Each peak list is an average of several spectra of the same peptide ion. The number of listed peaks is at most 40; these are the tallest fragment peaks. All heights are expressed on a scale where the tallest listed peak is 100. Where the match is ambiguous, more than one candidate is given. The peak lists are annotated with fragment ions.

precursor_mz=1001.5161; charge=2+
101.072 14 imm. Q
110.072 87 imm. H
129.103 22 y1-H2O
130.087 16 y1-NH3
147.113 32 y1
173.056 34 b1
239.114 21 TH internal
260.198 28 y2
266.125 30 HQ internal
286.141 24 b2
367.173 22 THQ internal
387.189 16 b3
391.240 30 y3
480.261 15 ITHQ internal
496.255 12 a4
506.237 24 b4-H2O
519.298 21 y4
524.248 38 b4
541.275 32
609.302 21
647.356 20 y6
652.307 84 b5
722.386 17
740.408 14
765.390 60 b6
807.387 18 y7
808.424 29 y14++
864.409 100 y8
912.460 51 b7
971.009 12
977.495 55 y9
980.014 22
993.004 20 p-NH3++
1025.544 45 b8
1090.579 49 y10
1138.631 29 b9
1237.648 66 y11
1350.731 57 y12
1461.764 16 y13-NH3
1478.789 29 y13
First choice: [Carbamyl]-EITHQLFLLGC[Carbamidomethyl]GAQMLK
Certainty: firm, 99%
Modified residues: carbamylation on the N-terminus and carbamidomethylation on C11 | Molecular formula: C88H144N24O25S2 | Theoretical neutral mass: 2001.0176 Da | Cleavages seen: 15 of 16 | Source protein: Putative acyl-CoA dehydrogenase AidB (aidB, P33224) | Order not shown by the fragments: G12-A13

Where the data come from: Organism(s): Escherichia coli. Method used for fragmentation: HCD.